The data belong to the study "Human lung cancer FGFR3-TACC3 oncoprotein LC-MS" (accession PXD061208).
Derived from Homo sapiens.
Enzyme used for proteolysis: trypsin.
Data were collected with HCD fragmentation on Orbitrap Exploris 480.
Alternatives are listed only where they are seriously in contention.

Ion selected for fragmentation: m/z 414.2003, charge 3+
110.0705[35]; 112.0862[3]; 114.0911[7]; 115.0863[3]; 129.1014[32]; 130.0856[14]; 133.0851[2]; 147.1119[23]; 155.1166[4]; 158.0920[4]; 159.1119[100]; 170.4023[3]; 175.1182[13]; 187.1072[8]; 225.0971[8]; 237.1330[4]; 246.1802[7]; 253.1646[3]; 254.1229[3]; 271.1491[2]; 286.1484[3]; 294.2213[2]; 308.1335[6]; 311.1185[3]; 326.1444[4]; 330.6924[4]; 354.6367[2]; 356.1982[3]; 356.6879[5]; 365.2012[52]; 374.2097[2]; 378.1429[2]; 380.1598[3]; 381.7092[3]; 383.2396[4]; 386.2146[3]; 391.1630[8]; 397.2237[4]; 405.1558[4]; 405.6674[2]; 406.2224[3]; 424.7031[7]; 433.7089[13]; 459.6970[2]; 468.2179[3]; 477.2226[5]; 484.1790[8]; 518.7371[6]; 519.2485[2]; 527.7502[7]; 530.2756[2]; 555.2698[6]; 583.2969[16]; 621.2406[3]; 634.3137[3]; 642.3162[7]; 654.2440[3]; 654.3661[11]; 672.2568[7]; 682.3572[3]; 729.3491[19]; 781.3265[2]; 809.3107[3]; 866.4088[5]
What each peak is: 159.11: a2+, 110.07: imm. H, 129.10: y1-H2O+, 147.11: y1+, 729.35: y7+, 130.09: y1-NH3+, 433.71: y8++, 187.11: b2+, 225.10: SH internal, 246.18: y2+, 424.70: y8-H2O++, 642.32: y6+, 527.75: y10++, 308.13: TSH-H2O internal, 518.74: y10-H2O++, 477.22: y9++, 866.41: y8+, 326.14: TSH internal, 237.13: HV internal, 383.24: y3+, 468.22: y9-H2O++
Best hit: SVTSHSSGDHVK (secure)
Mods: none
Chemical formula: C50H81N17O20
Calculated monoisotopic mass: 1239.5844 Da
Precursor error: -4.3 ppm
Matched intensity: 58%
Bond coverage: 8 of 11
Organism: Homo sapiens
Observed mass: 1239.579 Da
Stretches of unproven order: S1-V2, S7-D9